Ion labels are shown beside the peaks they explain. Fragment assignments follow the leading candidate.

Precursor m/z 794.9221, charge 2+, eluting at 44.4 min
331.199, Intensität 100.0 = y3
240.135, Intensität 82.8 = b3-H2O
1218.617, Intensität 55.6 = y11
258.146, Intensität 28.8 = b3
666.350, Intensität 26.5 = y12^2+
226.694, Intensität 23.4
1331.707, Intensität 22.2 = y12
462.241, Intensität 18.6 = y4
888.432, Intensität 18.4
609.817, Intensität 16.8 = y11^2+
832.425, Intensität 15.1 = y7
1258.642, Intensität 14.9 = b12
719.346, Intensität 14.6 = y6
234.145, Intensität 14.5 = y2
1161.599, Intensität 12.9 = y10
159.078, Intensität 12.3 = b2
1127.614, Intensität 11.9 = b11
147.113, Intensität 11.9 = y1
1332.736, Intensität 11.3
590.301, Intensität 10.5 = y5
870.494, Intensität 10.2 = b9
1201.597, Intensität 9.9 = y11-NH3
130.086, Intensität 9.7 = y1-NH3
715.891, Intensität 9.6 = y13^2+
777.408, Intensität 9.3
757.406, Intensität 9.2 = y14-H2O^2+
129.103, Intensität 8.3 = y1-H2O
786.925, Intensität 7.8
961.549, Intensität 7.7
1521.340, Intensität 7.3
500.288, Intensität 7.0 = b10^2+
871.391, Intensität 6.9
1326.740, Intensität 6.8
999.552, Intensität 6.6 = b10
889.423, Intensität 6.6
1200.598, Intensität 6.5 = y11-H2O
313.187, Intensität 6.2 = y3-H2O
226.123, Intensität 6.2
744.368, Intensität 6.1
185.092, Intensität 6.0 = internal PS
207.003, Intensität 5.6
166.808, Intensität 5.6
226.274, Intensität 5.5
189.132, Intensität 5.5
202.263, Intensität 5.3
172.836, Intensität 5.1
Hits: {"GTVIGSNKLEQMPSK": "99%"}
Calculated monoisotopic mass: 1587.8290 Da
Precursor error: +0.4 ppm
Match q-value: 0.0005
Protein's organism: Homo sapiens
Precursor neutral mass: 1587.830 Da
Residues the ladder does not order: G1-T2, S6-K8

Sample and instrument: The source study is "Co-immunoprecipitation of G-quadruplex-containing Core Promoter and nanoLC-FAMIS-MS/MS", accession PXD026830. organism=Homo sapiens. Recorded for this sample: strain: HEK293T; material: nuclear extract; extract: pull-down with biotinylated G4-containing core promoter DNA; treatment: vehicle (DMSO). Proteins were digested with trypsin. Fragmentation by HCD; spectra measured on Orbitrap Exploris 480.